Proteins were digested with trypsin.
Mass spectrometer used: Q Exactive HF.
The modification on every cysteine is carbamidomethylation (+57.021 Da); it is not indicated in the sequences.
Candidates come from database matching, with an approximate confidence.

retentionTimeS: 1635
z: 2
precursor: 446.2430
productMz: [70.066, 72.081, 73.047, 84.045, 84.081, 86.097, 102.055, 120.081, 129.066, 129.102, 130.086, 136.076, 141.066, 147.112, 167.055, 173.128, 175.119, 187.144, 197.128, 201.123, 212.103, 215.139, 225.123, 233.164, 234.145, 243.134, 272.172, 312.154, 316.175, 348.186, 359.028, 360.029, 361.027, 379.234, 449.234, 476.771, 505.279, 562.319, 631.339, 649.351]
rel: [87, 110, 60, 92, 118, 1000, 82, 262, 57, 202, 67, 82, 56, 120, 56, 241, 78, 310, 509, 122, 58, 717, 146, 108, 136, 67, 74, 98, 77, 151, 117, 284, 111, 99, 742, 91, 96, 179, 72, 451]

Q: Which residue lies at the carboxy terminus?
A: That is lysine (K).

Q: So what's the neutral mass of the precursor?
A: 890.471 Da, which is the difference m/z − 1.00728 multiplied by 2.

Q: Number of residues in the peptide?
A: It has 8 residues.

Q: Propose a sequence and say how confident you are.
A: ELSLTNSK
Certainty: very high, 99%

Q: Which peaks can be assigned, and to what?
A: 84.05 immonium E-H2O | 84.08 immonium K-NH3 | 86.10 immonium L/I | 102.06 a1 | 129.10 y1-H2O | 130.09 y1-NH3 | 147.11 y1 | 173.13 internal LS-CO | 201.12 internal LS | 215.14 a2 | 225.12 y4^2+ | 234.15 y2 | 243.13 b2 | 312.15 b3-H2O | 316.18 y6-H2O^2+ | 348.19 y3 | 449.23 y4 | 562.32 y5 | 631.34 y6-H2O | 649.35 y6

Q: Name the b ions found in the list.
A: b2.

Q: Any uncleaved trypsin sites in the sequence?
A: Missed sites: 0.

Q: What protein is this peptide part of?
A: C2H2-type domain-containing protein (A0A7M7H6M0), residues 350 to 357; number of other genes with the same peptide: 1.

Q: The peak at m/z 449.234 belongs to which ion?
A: m/z 449.234 is assigned as y4, that is, the last 4 residues (TNSK), charge 1+.